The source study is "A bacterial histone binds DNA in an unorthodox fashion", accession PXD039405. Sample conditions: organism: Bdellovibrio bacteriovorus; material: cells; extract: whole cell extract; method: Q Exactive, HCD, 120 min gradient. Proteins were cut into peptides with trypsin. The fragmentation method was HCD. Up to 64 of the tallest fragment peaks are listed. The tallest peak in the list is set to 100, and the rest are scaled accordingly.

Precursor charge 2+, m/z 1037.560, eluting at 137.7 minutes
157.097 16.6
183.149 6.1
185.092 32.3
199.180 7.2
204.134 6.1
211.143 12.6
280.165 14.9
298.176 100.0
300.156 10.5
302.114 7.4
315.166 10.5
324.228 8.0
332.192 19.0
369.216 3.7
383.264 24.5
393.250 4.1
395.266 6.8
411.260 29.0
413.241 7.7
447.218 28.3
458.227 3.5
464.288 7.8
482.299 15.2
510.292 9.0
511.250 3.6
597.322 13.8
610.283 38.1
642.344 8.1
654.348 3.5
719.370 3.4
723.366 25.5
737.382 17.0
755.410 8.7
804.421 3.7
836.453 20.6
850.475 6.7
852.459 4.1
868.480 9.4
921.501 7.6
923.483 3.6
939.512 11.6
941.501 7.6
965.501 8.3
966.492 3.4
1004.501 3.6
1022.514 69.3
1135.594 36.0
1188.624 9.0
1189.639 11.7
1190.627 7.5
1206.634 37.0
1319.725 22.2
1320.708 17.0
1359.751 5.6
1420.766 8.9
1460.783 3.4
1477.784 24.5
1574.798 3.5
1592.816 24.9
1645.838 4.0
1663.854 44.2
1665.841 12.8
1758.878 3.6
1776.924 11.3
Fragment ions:
204.134,y2
332.192,y3
447.218,y4
610.283,y5
723.366,y6
836.453,y7
965.501,y8
1022.514,y9
1135.594,y10
1206.634,y11
1319.725,y12
1420.766,y13
1477.784,y14
1592.816,y15
1663.854,y16
1776.924,y17
185.092,b2
298.176,b3
411.260,b4
482.299,b5
597.322,b6
654.348,b7
868.480,b9
939.512,b10
315.166,y3-NH3
1004.501,y9-H2O
1188.624,y11-H2O
1574.798,y15-H2O
1645.838,y16-H2O
280.165,b3-H2O
393.250,b4-H2O
464.288,b5-H2O
737.382,b8-H2O
850.475,b9-H2O
921.501,b10-H2O
157.097,a2
383.264,a4
183.149,internal PL-CO
211.143,internal PL
300.156,internal IAD
324.228,internal PLI
395.266,internal PLIA
413.241,internal LIAD
510.292,internal PLIAD
Candidate sequences:
1) SPLIADGTLAIGELLYDQGK: 0.99
Modifications: none | Chemical formula: C93H152N22O31 | Calculated monoisotopic mass: 2073.0994 Da | Explained intensity: 86% | Cleavages seen: 17 of 19 | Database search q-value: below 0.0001 | From protein: Adventurous gliding motility protein U (agmU, Q6MMZ1) | Species: Bdellovibrio bacteriovorus